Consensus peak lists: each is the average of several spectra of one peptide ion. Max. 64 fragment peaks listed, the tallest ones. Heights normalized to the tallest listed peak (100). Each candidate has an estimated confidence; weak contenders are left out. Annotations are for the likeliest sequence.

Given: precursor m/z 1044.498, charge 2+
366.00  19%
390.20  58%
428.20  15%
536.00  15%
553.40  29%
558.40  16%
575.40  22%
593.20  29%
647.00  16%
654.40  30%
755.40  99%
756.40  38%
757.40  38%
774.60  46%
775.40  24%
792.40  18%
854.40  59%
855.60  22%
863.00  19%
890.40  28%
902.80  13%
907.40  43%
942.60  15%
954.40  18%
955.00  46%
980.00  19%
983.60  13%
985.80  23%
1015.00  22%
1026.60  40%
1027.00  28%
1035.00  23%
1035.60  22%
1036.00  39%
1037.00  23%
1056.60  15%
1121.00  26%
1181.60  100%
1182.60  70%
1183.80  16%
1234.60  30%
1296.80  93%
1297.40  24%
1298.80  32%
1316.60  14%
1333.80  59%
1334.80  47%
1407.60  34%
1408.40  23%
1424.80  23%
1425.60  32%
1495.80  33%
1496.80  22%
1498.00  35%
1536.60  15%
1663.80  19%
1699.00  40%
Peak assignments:
m/z 390.20: y3 +TNR
m/z 553.40: y4 +Y
m/z 654.40: y5 +T
m/z 755.40: y6 +T
m/z 854.40: y7 +V
m/z 983.60: y8 +E
m/z 1181.60: y10 +PT
m/z 1296.80: y11 +D
m/z 1424.80: y12 +Q
m/z 1495.80: y13 +A
m/z 593.20: b5
m/z 792.40: b7 +AQ
m/z 907.40: b8 +D
m/z 1234.60: b11 +PTE
m/z 1333.80: b12 +V
m/z 1699.00: b15 +TTY
m/z 575.40: b5-H2O
m/z 890.40: b8-NH3
m/z 1316.60: b12-NH3
m/z 1035.60: precursor-H2O^2
m/z 756.40: y6 isotope
m/z 855.60: y7 isotope
m/z 1182.60: y10 isotope
m/z 1334.80: b12 isotope
m/z 1496.80: y13 isotope
Assignment: YTQSLAQDPTEVTTYTNR
Probability: 99%
Molecular formula: C89H138N24O34 | Matched intensity: 57% | Bonds covered: 10 of 17

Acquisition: Sample origin: Danio rerio. Tandem mass spectra were obtained by CID. Expect fragment mass errors of up to 0.5 m/z.